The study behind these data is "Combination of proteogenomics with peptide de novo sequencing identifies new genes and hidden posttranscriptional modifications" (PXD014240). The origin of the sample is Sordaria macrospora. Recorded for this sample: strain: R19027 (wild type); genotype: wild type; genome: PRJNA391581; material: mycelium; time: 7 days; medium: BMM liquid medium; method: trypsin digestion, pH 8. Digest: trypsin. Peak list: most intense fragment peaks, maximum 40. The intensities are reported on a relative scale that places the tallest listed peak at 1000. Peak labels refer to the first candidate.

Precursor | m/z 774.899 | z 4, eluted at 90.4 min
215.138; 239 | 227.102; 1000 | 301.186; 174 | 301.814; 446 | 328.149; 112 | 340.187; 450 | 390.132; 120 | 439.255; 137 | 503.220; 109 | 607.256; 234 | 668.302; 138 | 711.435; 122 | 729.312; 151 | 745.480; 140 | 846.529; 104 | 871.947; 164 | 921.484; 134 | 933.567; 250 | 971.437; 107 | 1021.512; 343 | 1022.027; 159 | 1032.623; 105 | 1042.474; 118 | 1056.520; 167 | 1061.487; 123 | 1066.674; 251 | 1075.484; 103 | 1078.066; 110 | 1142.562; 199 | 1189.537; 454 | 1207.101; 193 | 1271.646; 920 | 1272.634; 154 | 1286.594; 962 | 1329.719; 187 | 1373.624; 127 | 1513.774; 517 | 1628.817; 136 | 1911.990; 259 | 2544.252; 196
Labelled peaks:
m/z 1271.646: y11
m/z 1513.774: y13 +NK
m/z 1628.817: y14 +D
m/z 1911.990: y17 +AVL
m/z 215.138: b2 +LT
m/z 1056.520: b9
m/z 328.149: internal TPE
m/z 340.187: internal PEI
m/z 390.132: internal MEE
m/z 729.312: internal PEIMEE
ID: LTPEIMEEIEAVLDNKPTPPATFNRDR, about even, 60%
Probably co-isolated: SAAYFQPETPAEVSTALSIITK, charge 3, m/z 775.40; its peaks: b6 668.302, y7 745.480, y8 846.529, y10 1032.623